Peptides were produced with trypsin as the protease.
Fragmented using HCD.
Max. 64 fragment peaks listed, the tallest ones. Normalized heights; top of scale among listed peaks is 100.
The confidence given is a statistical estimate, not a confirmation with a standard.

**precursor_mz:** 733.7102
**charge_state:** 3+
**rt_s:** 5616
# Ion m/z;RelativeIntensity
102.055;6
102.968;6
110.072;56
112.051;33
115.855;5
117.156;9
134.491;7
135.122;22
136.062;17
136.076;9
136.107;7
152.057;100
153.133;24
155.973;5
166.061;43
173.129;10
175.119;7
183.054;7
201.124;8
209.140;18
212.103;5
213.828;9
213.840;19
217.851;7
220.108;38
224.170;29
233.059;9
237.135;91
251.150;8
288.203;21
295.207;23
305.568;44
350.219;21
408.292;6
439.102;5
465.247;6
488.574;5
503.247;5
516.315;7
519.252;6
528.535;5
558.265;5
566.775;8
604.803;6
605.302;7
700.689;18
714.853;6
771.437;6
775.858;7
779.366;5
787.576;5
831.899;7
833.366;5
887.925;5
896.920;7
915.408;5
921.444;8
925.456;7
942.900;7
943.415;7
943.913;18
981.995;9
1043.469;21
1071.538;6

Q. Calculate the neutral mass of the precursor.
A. 2198.109 Da, which is the difference m/z − 1.00728 multiplied by 3.

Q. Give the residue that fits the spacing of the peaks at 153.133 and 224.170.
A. The peaks are 71.037 apart, matching alanine (A) with residue mass 71.037.

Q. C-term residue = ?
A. K, lysine.

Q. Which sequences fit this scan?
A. VHLDIQVGEHANDYAEIAAK(+6), very strong, 99%

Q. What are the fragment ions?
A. 102.06: imm E; 110.07: imm H; 135.12: y1-18; 136.08: imm Y; 136.11: y1-17; 153.13: y1; 209.14: a2; 224.17: y2; 237.14: b2; 295.21: y3; 350.22: b3; 408.29: y4; 465.25: b4; 604.80: y11^2; 605.30: y11^2 M+1; 700.69: y19^3; 714.85: b13^2; 771.44: y7; 831.90: b15^2; 925.46: y17^2; 982.00: y18^2; 1071.54: y10